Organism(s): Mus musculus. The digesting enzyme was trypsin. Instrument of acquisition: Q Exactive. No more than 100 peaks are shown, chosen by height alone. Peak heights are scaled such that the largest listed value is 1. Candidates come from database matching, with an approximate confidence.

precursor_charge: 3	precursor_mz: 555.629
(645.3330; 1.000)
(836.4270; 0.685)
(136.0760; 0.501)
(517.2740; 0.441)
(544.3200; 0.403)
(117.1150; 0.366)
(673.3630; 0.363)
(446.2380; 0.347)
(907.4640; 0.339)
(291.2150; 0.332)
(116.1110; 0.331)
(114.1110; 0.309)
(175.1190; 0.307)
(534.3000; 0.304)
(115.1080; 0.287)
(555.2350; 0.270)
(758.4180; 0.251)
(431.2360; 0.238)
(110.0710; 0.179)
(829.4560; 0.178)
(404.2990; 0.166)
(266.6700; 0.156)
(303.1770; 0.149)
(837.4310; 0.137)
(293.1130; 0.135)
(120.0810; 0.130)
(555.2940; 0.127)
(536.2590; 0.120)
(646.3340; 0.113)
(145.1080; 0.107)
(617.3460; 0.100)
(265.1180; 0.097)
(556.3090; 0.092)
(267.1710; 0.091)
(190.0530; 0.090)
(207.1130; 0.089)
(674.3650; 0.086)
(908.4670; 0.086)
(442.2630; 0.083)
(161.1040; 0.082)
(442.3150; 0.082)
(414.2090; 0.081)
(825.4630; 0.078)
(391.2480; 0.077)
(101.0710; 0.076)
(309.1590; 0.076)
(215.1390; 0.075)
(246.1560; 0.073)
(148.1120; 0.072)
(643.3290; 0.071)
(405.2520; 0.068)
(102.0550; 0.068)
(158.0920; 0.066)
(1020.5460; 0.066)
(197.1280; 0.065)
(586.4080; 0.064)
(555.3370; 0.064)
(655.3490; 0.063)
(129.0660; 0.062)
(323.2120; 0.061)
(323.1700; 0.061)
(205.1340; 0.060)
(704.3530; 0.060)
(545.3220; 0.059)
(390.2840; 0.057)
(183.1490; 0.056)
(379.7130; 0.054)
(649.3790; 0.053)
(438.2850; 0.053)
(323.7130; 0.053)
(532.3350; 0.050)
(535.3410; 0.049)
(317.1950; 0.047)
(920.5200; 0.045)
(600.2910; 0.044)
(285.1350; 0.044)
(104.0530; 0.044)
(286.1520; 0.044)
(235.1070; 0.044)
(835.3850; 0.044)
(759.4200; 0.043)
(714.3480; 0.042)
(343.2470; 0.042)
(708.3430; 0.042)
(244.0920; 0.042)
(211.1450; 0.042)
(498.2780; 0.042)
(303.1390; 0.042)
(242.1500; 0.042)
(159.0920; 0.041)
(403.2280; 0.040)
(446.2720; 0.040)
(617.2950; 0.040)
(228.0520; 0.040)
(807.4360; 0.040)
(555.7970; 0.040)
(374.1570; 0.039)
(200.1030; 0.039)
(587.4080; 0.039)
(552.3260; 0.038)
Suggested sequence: (itraq4)-TAEAQLAYELQGAR (99%)
Mods: an iTRAQ 4-plex tag on the N-terminus; Calculated mass: 1663.8651 Da; Protein: Flotillin-2 (Flot2, Q60634); Protein positions: 234-247; Organism: Mus musculus; Order not shown by the fragments: G12-A13
Labelled peaks:
175.1190 → y1
303.1770 → y3
431.2360 → y4
544.3200 → y5
673.3630 → y6
836.4270 → y7
907.4640 → y8
1020.5460 → y9
246.1560 → b1
317.1950 → b2
446.2380 → b3
517.2740 → b4
645.3330 → b5
758.4180 → b6
829.4560 → b7
158.0920 → y1-NH3
286.1520 → y3-NH3
414.2090 → y4-NH3
655.3490 → y6-H2O
129.0660 → int(GA)
200.1030 → int(AQ)
207.1130 → int(AY-CO)
235.1070 → int(AY)
242.1500 → int(QL)
265.1180 → int(YE-CO)
293.1130 → int(YE)
101.0710 → Q immonium
102.0550 → E immonium
136.0760 → Y immonium
145.1080 → cleaved tag
114.1110 → reporter ion
115.1080 → reporter ion
116.1110 → reporter ion
117.1150 → reporter ion
545.3220 → y5 iso1
646.3340 → b5 iso1
674.3650 → y6 iso1
759.4200 → b6 iso1
837.4310 → y7 iso1
908.4670 → y8 iso1